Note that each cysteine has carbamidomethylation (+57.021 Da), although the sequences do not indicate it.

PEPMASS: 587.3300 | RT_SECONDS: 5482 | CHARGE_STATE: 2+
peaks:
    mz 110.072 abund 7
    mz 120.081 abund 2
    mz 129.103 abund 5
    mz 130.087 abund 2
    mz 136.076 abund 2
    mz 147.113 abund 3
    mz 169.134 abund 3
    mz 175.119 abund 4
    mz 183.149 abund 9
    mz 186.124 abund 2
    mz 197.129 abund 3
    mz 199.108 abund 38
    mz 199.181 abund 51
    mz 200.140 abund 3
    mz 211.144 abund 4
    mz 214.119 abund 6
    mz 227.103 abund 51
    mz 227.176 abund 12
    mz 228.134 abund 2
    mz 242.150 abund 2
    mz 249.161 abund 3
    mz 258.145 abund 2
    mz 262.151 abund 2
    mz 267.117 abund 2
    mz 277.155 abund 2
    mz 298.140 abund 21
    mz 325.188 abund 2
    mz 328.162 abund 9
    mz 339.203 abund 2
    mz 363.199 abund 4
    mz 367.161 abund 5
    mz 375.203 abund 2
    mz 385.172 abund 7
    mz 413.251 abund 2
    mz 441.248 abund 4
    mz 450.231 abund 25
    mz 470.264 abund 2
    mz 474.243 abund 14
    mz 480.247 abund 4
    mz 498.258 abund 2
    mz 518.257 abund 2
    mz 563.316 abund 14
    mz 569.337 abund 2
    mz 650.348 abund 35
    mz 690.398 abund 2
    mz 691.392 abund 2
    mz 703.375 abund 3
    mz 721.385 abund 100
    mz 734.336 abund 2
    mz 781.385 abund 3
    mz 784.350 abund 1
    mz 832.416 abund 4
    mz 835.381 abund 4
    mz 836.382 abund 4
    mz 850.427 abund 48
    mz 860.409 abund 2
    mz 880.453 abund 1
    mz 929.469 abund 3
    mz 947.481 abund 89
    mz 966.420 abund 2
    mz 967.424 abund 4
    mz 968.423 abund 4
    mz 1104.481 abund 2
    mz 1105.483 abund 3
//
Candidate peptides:
- LIPEASISTSR, probability 99%
Molecular formula: C50H88N14O18; Intensity explained: 81%; Measured neutral mass: 1172.645 Da; Residues whose order the peaks leave open: none
Fragment ions: 175.119 = y1+ | 262.151 = y2+ | 363.199 = y3+ | 450.231 = y4+ | 563.316 = y5+ | 650.348 = y6+ | 721.385 = y7+ | 850.427 = y8+ | 947.481 = y9+ | 474.243 = y9++ | 227.176 = b2+ | 703.375 = y7-H2O+ | 832.416 = y8-H2O+ | 929.469 = y9-H2O+ | 199.181 = a2+ | 183.149 = internal IP-CO | 199.108 = internal PE-CO | 211.144 = internal IP | 227.103 = internal PE | 298.140 = internal PEA | 385.172 = internal PEAS | 498.258 = internal PEASI

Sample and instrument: The sample was obtained from Homo sapiens. Protease: trypsin. Fragmentation technique: HCD.